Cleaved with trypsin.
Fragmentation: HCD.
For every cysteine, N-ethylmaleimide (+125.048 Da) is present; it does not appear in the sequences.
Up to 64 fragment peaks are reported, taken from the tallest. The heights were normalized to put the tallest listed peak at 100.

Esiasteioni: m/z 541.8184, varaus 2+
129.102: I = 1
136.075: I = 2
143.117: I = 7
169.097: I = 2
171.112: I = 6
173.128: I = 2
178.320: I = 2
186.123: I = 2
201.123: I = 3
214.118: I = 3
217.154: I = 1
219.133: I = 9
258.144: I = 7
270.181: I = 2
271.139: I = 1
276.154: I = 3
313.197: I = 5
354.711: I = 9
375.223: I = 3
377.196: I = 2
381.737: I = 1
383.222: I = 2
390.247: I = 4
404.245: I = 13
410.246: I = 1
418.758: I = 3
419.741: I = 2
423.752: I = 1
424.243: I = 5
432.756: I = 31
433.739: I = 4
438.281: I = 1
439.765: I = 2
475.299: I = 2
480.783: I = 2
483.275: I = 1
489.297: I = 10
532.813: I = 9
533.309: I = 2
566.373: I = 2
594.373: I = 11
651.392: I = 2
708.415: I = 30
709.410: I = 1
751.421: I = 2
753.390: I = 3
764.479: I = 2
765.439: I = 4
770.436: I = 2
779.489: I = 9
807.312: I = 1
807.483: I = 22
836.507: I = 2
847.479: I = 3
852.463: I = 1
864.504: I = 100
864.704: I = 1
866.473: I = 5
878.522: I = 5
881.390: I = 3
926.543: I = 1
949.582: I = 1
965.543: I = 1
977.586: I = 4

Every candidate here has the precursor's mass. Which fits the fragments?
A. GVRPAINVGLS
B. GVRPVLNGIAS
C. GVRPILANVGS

A

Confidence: 99%
Assigned peaks: a2 at 129.102, int(GL-CO) at 143.117, int(PA) at 169.097, int(GL) at 171.112, int(NV-CO) at 186.123, y2-H2O at 201.123, int(NV) at 214.118, y2 at 219.133, y3-H2O at 258.144, int(VGL) at 270.181, int(NVG) at 271.139, y3 at 276.154, b3 at 313.197, b7++ at 354.711, y4 at 375.223, b8++ at 404.245, b4 at 410.246, b9-H2O++ at 423.752, b9-NH3++ at 424.243, b9++ at 432.756, int(RPAI) at 438.281, b10-NH3++ at 480.783, b10++ at 489.297, p-H2O++ at 532.813, p-NH3++ at 533.309, a6 at 566.373, b6 at 594.373, b7 at 708.415, y8 at 770.436, a8 at 779.489, b8 at 807.483, a9 at 836.507, b9-NH3 at 847.479, b9 at 864.504, y9 at 926.543, b10 at 977.586